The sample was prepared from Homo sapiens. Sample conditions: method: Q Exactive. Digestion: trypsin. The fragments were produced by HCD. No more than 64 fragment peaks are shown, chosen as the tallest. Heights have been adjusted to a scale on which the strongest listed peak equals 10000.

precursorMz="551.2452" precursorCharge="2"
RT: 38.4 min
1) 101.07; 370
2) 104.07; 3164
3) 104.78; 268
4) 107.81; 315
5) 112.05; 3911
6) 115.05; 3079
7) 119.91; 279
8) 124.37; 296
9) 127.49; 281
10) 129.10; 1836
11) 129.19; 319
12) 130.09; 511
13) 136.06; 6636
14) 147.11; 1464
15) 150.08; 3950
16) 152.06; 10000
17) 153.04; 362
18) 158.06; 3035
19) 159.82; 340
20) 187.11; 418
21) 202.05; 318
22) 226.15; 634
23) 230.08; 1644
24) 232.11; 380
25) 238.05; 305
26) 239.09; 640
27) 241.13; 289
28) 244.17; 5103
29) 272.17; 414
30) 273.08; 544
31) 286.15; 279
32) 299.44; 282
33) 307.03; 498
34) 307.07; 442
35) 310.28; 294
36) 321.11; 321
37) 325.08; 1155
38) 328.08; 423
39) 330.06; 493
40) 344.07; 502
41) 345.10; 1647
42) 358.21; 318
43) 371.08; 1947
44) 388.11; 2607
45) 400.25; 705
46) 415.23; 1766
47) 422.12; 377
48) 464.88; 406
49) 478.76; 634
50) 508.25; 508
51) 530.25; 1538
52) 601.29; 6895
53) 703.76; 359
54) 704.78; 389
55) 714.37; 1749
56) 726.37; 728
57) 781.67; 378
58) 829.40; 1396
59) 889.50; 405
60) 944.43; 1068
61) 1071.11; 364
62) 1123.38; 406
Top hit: (+43.01)-NDDIADGNPK
ID confidence: near certain
Lower-ranked matches: none in contention
Modified residues: carbamylation on the N-terminus; Formula: C43H68N14O20; Calculated mass: 1100.4734 Da; Precursor mass error: +2.2 ppm; Bond coverage: 9 of 9
What each peak is: {"147.11": "y1", "244.17": "y2", "358.21": "y3", "415.23": "y4", "530.25": "y5", "601.29": "y6", "714.37": "y7", "829.40": "y8", "944.43": "y9", "158.06": "b1", "273.08": "b2", "388.11": "b3", "129.10": "y1-H2O", "130.09": "y1-NH3", "226.15": "y2-H2O", "371.08": "b3-NH3"}